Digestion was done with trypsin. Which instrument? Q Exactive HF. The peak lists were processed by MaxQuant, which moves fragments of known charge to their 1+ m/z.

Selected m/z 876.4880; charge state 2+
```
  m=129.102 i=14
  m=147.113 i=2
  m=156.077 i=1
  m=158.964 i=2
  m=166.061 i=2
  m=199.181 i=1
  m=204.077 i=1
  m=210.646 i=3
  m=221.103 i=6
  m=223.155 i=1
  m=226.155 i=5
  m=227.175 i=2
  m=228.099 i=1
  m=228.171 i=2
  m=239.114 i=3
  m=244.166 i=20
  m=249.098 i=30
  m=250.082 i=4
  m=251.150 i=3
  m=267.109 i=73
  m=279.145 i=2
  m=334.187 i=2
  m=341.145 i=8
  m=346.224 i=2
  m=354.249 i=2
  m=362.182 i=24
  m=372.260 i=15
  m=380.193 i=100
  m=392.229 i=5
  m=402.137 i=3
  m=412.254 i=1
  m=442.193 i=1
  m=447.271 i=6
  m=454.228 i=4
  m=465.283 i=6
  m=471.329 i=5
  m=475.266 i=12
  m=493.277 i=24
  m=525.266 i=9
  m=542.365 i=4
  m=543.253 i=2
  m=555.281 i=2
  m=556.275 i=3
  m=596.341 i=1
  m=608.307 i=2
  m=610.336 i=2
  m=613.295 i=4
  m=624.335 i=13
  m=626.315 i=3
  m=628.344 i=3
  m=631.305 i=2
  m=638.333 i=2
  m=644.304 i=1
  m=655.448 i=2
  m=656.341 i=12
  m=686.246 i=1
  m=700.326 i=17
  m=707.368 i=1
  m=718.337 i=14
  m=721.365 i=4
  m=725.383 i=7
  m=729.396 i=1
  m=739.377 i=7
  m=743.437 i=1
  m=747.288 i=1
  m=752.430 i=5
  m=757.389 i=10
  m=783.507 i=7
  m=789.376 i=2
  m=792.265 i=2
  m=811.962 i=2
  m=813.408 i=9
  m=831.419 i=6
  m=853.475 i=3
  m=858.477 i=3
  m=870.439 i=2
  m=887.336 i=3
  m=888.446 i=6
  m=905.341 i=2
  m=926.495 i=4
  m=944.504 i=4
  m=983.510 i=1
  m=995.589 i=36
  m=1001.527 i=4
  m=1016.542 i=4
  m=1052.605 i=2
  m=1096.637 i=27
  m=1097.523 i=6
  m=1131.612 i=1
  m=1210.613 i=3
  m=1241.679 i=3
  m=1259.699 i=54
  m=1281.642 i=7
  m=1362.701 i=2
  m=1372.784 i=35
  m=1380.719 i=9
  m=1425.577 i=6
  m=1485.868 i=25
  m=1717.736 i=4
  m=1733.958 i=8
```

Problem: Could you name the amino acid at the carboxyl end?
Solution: The residue is lysine (K).

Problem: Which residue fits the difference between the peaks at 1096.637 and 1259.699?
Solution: Between the peaks lies a gap of 163.062, matching tyrosine (Y), for which the residue mass is 163.063.

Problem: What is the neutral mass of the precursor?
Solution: Take the m/z, subtract 1.00728, multiply what remains by 2, and you get 1750.961 Da.

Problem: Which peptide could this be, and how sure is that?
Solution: EHLIYTPDQLAVKPK
Posterior probability: 0.99

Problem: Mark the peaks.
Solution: 380.193 b_3, 267.109 b_2, 1259.699 y_11, 995.589 y_9, 1372.784 y_12, 249.098 b_2-H2O, 1096.637 y_10, 1485.868 y_13, 493.277 b_4, 362.182 b_3-H2O, 244.166 y_2, 372.260 y_3, 129.102 y_1-H2O, 624.335 int(PDQLAV), 475.266 b_4-H2O, 656.341 b_5, 757.389 b_6, 525.266 int(PDQLA), 1380.719 b_12, 341.145 int(PDQ), 1281.642 b_11, 739.377 b_6-H2O, 783.507 y_7, 1097.523 b_9, 465.283 a_4, 226.155 y_2-H2O, 471.329 y_4, 542.365 y_5, 454.228 int(PDQL), 251.150 int(HL), 1210.613 b_10, 628.344 a_5, 239.114 a_2, 1241.679 y_11-H2O, 811.962 y_14(2+), 638.333 b_5-H2O, 228.171 int(VK), 1362.701 b_12-H2O, 655.448 y_6, 354.249 y_3-H2O, 147.113 y_1, 227.175 int(LI), 223.155 int(HL-CO), 199.181 int(LI-CO), 743.437 y_13(2+), 729.396 a_6, 442.193 int(TPDQ), 412.254 int(QLAV)